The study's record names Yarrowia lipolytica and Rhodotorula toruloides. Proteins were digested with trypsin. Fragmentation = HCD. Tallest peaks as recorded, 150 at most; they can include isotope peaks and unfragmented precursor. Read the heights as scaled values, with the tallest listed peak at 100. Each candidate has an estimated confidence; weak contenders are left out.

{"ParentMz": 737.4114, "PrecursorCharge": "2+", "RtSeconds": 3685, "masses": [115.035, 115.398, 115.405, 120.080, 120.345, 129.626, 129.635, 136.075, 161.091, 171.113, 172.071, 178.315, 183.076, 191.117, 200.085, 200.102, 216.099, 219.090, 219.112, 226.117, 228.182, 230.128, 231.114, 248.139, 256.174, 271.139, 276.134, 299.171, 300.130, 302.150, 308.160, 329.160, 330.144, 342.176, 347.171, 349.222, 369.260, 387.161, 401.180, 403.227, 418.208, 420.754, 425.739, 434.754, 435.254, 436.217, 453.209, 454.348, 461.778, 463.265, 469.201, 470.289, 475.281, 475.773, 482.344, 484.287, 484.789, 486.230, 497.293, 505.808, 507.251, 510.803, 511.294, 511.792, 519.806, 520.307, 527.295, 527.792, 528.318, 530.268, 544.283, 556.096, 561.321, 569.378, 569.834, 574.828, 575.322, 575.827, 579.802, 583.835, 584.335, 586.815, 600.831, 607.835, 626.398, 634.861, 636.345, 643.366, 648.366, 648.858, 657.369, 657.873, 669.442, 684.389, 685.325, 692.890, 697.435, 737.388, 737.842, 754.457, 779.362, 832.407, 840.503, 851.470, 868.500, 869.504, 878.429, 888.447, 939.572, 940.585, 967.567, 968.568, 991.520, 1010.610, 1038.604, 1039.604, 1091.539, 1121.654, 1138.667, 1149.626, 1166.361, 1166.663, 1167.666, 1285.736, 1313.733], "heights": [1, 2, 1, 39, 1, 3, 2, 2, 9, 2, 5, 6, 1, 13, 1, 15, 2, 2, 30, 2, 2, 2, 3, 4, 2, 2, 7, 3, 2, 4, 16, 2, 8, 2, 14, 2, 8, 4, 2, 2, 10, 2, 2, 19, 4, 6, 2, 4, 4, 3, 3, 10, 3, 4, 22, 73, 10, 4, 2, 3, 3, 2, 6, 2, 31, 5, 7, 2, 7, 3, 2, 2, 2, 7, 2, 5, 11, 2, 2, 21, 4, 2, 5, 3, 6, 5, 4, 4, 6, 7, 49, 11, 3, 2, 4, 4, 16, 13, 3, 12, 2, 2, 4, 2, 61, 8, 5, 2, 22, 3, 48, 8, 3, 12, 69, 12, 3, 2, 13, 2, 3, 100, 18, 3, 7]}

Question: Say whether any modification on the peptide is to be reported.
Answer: Modifications to report: none.

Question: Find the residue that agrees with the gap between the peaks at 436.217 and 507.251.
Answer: Measured gap 71.034 versus residue mass 71.037: a match to alanine (A).

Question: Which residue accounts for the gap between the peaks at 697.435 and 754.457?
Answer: A residue mass of 57.021, that of glycine (G), matches the observed gap of 57.022.

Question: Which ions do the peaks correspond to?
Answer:
161.091: y2
308.160: y3
436.217: y4
507.251: y5
256.174: b2
369.260: b3
482.344: b4
569.378: b5
626.398: b6
697.435: b7
349.222: b7++
754.457: b8
868.500: b9
434.754: b9++
967.567: b10
484.287: b10++
1038.604: b11
519.806: b11++
1166.663: b12
583.835: b12++
1313.733: b13
657.369: b13++
692.890: b14++
418.208: y4-H2O
851.470: b9-NH3
475.281: b10-H2O++
475.773: b10-NH3++
510.803: b11-H2O++
511.294: b11-NH3++
1149.626: b12-NH3
574.828: b12-H2O++
575.322: b12-NH3++
648.366: b13-H2O++
648.858: b13-NH3++
228.182: a2
454.348: a4
669.442: a7
840.503: a9
939.572: a10
1010.610: a11
1138.667: a12
1285.736: a13
171.113: VA internal
172.071: GN internal
191.117: FA-CO internal
200.102: AQ internal
216.099: SGA internal
219.112: FA internal
248.139: QF-CO internal
271.139: GNV internal
276.134: QF internal
299.171: VAQ internal
300.130: GAGN internal
342.176: AGNV internal
347.171: AQF internal
120.080: imm(F)
435.254: b9++ M+1
484.789: b10++ M+1
511.792: b11-NH3++ M+1
520.307: b11++ M+1
575.827: b12-NH3++ M+1
584.335: b12++ M+1
657.873: b13++ M+1
869.504: b9 M+1
968.568: b10 M+1
1039.604: b11 M+1
1167.666: b12 M+1

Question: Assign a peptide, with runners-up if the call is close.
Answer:
  RVLISGAGNVAQFAA [near certain, 99%]

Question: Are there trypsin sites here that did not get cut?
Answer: 1 missed: after R1.

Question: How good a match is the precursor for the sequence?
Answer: The theoretical value, m/z 737.4123, yields a relative error of -1.2 ppm.